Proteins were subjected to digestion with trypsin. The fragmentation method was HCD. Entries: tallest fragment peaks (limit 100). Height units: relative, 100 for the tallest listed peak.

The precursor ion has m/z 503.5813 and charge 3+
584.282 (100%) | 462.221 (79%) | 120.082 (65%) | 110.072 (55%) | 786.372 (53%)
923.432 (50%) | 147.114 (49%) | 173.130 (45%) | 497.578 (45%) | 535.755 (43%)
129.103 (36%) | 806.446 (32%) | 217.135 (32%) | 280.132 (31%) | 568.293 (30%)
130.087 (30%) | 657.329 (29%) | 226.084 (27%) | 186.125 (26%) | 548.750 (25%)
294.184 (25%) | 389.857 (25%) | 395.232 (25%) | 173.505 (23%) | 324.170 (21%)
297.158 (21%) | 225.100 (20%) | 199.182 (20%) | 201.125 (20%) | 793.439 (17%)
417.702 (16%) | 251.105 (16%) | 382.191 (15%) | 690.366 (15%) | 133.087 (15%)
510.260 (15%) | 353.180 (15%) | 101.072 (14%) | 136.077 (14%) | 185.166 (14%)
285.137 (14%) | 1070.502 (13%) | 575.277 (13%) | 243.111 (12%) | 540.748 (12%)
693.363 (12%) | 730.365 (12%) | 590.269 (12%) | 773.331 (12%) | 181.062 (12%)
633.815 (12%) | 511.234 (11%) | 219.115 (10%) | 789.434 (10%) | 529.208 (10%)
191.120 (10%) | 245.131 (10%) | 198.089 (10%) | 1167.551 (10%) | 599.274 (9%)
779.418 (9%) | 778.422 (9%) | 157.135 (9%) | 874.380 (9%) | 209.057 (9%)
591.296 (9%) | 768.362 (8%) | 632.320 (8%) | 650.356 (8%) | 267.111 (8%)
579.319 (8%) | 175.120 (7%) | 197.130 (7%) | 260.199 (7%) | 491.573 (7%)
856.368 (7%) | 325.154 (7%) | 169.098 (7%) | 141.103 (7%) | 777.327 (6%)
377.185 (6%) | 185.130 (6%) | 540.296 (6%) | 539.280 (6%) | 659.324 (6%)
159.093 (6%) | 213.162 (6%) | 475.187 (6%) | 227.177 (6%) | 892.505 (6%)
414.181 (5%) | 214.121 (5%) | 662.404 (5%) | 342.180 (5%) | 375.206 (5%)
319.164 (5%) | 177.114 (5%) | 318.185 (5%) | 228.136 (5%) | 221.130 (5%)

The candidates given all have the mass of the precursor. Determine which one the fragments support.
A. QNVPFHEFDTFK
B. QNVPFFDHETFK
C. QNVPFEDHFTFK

Option: A; peptide: QNVPFHEFDTFK. The number of matched b and y ions is 15 for A, 12 for B and 12 for C.

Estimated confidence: firm, 99%
Fragment annotation: 101.072 is a1, 110.072 is immonium H, 120.082 is immonium F, 129.103 is y1-H2O, 130.087 is y1-NH3, 147.114 is y1, 186.125 is int(NV-CO), 197.130 is int(VP), 214.121 is int(NV), 217.135 is int(PF-CO), 225.100 is b2-H2O, 226.084 is b2-NH3, 243.111 is b2, 245.131 is int(PF), 267.111 is int(HE), 285.137 is int(FH), 294.184 is y2, 324.170 is b3-H2O, 325.154 is b3-NH3, 342.180 is b3, 353.180 is b6-H2O^2+, 382.191 is int(PFH), 389.857 is y9^3+, 395.232 is y3, 414.181 is int(FHE), 417.702 is b7-H2O^2+, 462.221 is y7^2+, 497.578 is p-H2O^3+, 510.260 is y4, 511.234 is int(PFHE), 529.208 is int(HEFD), 535.755 is y8^2+, 548.750 is b9-H2O^2+, 568.293 is b5-H2O, 575.277 is y9-H2O^2+, 584.282 is y9^2+, 599.274 is b10-H2O^2+, 633.815 is y10^2+, 657.329 is y5, 768.362 is y6-H2O, 773.331 is int(PFHEFD), 786.372 is y6, 923.432 is y7, 1070.502 is y8, 1167.551 is y9